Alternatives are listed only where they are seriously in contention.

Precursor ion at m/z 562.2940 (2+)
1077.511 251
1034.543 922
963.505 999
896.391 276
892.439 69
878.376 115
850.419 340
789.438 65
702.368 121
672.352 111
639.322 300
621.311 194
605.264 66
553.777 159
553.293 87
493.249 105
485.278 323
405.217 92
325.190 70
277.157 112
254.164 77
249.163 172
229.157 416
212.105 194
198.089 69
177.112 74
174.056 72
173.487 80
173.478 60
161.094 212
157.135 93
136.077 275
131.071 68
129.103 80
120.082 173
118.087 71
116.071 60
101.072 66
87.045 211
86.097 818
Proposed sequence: YLQSFPNLAA
Probability: 99%
Molecular formula: C53H78N12O15 | Monoisotopic mass: 1122.5710 Da | Intensity explained: 66% | Cleavages seen: 6 of 9 | Source protein: Ribonucleoprotein PTB-binding 2 (RAVER2, Q9HCJ3) | Neutral mass: 1122.573 Da | Stretches of unproven order: Y1-L2, S4-F5, P6-N7
Matched peaks:
1077.511 251 [?]
1034.543 922 [b(9)]
963.505 999 [b(8)]
896.391 276 [?]
892.439 69 [?]
878.376 115 [?]
850.419 340 [b(7)]
789.438 65 [?]
702.368 121 [?]
672.352 111 [?]
639.322 300 [b(5)]
621.311 194 [b(5)-H2O]
605.264 66 [?]
553.777 159 [?]
553.293 87 [precursor-H2O(2+)]
493.249 105 [?]
485.278 323 [y(5)]
405.217 92 [b(3)]
325.190 70 [internal PNL]
277.157 112 [b(2)]
254.164 77 [?]
249.163 172 [a(2)]
229.157 416 [?]
212.105 194 [internal PN]
198.089 69 [?]
177.112 74 [?]
174.056 72 [?]
173.487 80 [?]
173.478 60 [?]
161.094 212 [y(2)]
157.135 93 [?]
136.077 275 [Y immonium]
131.071 68 [?]
129.103 80 [?]
120.082 173 [F immonium]
118.087 71 [?]
116.071 60 [?]
101.072 66 [Q immonium]
87.045 211 [?]
86.097 818 [L/I immonium]

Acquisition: The analysed material came from Homo sapiens. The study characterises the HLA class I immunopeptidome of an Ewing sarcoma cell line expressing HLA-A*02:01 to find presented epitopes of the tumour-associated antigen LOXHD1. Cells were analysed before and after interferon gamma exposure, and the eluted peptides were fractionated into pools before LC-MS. Recorded for this sample: run type: fraction series; strain: SK-N-MC expressing HLA-A*02:01; material: cells; health: Ewing sarcoma; treatment: untreated; extract: HLA class I peptides (bb7.2 immunoprecipitation); fraction: 3. The peptides went into the measurement without being digested by a protease. Data acquired on Orbitrap Fusion.